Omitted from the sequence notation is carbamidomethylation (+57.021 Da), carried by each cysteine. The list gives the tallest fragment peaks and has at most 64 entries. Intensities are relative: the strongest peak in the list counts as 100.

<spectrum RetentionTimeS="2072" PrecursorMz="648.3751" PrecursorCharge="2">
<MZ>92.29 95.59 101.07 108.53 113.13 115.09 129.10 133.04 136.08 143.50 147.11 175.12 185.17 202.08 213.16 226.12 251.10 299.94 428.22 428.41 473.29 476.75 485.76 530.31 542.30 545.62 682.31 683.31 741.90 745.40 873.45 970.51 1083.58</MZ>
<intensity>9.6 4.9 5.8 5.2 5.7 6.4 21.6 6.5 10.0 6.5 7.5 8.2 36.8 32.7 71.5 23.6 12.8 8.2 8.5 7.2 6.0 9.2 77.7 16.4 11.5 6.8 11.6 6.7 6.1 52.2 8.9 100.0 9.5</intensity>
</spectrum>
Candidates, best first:
#1 VLLPQSQGAGGLR (0.99)
Error: -0.1 ppm
Intensity explained: 72%
Protein: CASTOR ACT domain-containing protein (FUG_LOCUS244981, A0A2H3FHC0)
Protein's organism: Gibberella zeae
Peak identities:
101.07 → imm(Q)
175.12 → y(1)+
185.17 → a(2)+
213.16 → b(2)+
226.12 → int(PQ)
428.22 → y(9)-H2O++
473.29 → y(5)+
476.75 → y(10)-H2O++
485.76 → y(10)++
530.31 → y(6)+
542.30 → y(11)++
745.40 → y(8)+
873.45 → y(9)+
970.51 → y(10)+
1083.58 → y(11)+

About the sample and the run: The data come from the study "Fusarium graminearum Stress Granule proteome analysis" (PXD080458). Sampled organism(s): Fusarium graminearum. Sample details: extract: stress granule-enriched fraction. Digest: trypsin. Spectra from Q Exactive.